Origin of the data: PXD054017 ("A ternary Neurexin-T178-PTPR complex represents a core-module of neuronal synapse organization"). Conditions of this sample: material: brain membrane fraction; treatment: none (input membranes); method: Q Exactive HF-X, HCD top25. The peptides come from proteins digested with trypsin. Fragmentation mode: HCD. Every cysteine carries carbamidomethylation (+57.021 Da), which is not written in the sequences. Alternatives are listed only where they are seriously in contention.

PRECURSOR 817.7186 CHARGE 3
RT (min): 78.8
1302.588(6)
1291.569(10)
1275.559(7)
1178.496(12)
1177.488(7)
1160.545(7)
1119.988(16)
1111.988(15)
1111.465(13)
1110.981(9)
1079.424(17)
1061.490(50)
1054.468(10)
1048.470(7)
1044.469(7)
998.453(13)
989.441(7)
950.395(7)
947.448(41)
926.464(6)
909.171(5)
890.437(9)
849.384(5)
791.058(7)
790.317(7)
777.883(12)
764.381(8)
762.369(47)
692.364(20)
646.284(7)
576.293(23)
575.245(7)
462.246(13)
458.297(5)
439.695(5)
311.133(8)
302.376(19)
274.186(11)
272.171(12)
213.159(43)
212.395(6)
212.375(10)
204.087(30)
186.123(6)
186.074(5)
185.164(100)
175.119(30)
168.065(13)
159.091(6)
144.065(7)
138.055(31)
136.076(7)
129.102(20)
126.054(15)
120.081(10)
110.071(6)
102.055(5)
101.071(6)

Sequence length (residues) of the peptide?
The peptide is 22 residues long.

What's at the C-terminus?
Residue: arginine (R).

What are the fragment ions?
175.119,y(1)
274.186,y(2)
462.246,y(4)
576.293,y(5)
762.369,y(6)
890.437,y(7)
947.448,y(8)
1160.545,y(10)
1275.559,y(11)
1119.988,y(20)(2+)
213.159,b(2)
1061.490,b(10)
1291.569,b(12)
646.284,b(12)(2+)
989.441,y(18)-17(2+)
1110.981,y(20)-18(2+)
1111.465,y(20)-17(2+)
1044.469,b(10)-17
185.164,a(2)
186.123,internal GK
101.071,Q immonium
102.055,E immonium
136.076,Y immonium
159.091,W immonium

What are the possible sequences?
LVEDGKYGAQDDVNGQWNGMVR (confidence 99%)

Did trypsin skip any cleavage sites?
1, after K6.

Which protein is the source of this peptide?
Glutamate receptor ionotropic, kainate 2 (Grik2, P39087, Mus musculus), residues 482 to 503; the same sequence is also encoded elsewhere (other genes: 2).

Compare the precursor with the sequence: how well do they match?
m/z calculated: 817.7168. Resulting error: +2.2 ppm.